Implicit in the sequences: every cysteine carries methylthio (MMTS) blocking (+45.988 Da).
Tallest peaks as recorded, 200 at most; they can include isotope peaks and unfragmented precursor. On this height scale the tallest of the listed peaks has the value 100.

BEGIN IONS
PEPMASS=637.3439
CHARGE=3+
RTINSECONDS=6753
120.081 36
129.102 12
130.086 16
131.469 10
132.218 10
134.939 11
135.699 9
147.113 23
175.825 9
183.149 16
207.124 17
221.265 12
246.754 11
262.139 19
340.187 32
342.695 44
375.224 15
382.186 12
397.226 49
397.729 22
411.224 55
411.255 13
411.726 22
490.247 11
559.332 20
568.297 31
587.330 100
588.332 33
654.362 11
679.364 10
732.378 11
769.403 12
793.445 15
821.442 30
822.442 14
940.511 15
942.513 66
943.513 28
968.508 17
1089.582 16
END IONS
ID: SRFPVPHFPLEIDIDK (confidence 99%)
Precursor mass error: +0.0 ppm | Bond coverage: 9 of 15 | Residues whose order the peaks leave open: S1-V5, P9-L10, E11-I12
Annotation: 120.081 is imm F; 129.102 is y1-H2O; 130.086 is y1-NH3; 147.113 is y1; 262.139 is y2; 340.187 is internal-PLE; 342.695 is b6²⁺; 375.224 is y3; 382.186 is internal-PHF; 411.224 is b7²⁺; 411.726 is b7²⁺+i; 490.247 is y4; 559.332 is a5; 568.297 is internal-PLEID; 587.330 is b5; 588.332 is b5+i; 732.378 is y6; 793.445 is a7; 821.442 is b7; 822.442 is b7+i; 940.511 is a8; 942.513 is y8; 943.513 is y8+i; 968.508 is b8; 1089.582 is y9

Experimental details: In terms of species, the sample is from Marchantia polymorpha. Peptides were produced with trypsin as the protease. Data were collected with HCD fragmentation on Orbitrap Exploris 480.